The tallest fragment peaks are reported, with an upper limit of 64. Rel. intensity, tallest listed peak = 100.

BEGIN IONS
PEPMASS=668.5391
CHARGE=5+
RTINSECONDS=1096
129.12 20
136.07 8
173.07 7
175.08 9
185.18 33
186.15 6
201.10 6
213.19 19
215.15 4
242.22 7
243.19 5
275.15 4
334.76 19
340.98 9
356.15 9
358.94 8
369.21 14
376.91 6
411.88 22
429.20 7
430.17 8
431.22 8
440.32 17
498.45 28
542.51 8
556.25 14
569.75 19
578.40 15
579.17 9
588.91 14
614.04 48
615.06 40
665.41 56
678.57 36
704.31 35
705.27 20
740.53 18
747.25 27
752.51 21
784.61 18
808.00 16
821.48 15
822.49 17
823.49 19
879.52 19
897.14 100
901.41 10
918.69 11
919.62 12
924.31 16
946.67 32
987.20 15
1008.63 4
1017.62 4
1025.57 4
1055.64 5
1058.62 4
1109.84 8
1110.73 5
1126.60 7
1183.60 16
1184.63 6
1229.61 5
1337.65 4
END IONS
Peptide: LRESSSSLQLQHHETIHEAATYGATRPYR (99%)
PTMs: none
Chemical formula: C143H224N46O47
Precursor mass error: +1.2 ppm
Explained intensity: 29%
Bond coverage: 10 of 28
From protein: BTB/POZ domain-containing protein KCTD3 (Kctd3, Q8BFX3)
Position in protein: 624-652
Species: Mus musculus
Order taken from the database: L1-Q9, L10-Q11, T15-I16, A20-Y28
Annotation:
136.07 → immonium Y
175.08 → y1
242.22 → a2
556.25 → b5-NH3
569.75 → y15+++
578.40 → y10++
614.04 → y11++
678.57 → y12++
704.31 → y18+++
752.51 → b13++ or b20+++
784.61 → y20+++
808.00 → b14-H2O++
918.69 → y16++
924.31 → b16++
987.20 → y17++
1229.61 → b11
1337.65 → y12-H2O

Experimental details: In terms of species, the sample is from Mus musculus. Sample conditions: strain: TX1072 female embryonic stem cell line or derived clone; material: embryonic stem cell nuclear extract; extract: anti-FLAG immunoprecipitation, on-bead digest. Digest: trypsin. The measurements used Orbitrap Fusion as the mass spectrometer and HCD for fragmentation. Fragment tolerance: 0.5 m/z.